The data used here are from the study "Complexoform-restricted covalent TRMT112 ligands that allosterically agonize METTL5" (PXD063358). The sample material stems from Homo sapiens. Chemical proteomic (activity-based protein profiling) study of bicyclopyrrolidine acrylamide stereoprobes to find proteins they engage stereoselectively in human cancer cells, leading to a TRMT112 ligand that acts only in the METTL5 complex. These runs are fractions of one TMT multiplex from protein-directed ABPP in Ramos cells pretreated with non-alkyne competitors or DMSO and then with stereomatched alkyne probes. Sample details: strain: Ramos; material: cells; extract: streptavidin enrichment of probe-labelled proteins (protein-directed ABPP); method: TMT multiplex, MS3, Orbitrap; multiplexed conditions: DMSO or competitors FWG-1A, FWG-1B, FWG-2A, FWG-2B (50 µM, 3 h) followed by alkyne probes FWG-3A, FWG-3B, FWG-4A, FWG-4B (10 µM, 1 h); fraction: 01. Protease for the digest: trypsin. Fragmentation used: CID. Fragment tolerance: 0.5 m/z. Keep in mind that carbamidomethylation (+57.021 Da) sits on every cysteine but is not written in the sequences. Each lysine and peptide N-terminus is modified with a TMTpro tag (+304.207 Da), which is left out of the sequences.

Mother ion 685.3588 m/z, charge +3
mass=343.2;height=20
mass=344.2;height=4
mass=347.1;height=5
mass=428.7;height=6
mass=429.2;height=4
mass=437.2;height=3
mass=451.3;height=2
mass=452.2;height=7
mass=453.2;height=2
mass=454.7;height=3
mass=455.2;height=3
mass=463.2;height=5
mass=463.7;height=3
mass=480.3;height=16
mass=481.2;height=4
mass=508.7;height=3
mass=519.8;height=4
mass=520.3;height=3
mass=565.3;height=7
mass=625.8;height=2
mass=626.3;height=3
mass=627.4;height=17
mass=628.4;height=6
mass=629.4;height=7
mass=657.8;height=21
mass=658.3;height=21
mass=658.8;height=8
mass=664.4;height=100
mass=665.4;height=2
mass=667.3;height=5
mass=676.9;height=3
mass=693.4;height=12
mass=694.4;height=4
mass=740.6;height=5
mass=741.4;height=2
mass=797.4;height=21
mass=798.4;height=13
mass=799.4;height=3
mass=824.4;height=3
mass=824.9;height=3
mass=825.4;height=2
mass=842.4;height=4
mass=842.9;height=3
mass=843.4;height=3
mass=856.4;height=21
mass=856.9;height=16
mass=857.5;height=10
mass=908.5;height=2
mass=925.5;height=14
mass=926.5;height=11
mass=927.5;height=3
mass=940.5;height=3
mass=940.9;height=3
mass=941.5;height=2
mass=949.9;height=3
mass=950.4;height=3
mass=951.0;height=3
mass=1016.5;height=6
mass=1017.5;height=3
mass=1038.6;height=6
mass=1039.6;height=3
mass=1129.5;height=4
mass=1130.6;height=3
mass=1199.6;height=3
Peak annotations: 343.2 y3 +PAR | 480.3 y4 +H | 627.4 y5 +F | 740.6 y6 +L | 797.4 y7 +G | 925.5 y8 +Q | 1038.6 y9 +L | 519.8 y9++ | 452.2 b1 +M(ox) | 565.3 b2 +L | 693.4 b3 +Q | 1016.5 b5 +YC | 1129.5 b6 +L | 629.4 b7++ +Q | 657.8 b8++ +G | 940.5 b13++ | 856.4 b4 or b11++ | 453.2 b1 isotope | 481.2 y4 isotope | 628.4 y5 isotope | 694.4 b3 isotope | 741.4 y6 isotope | 798.4 y7 isotope | 1017.5 b5 isotope | 1039.6 y9 isotope | 1130.6 b6 isotope
Possible identities:
* M(ox)LQYCLQGLFHPAR 99%
Mods: oxidation on M1 | Formula: C86[13C]7H145N23[15N]2O23S2 | Calculated monoisotopic mass: 2053.0562 Da | Mass error: -0.8 ppm | Explained intensity: 46% | Cleavages seen: 11 of 13 | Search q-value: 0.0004 | Species: Homo sapiens | Residues whose order the peaks leave open: Y4-C5, P12-A13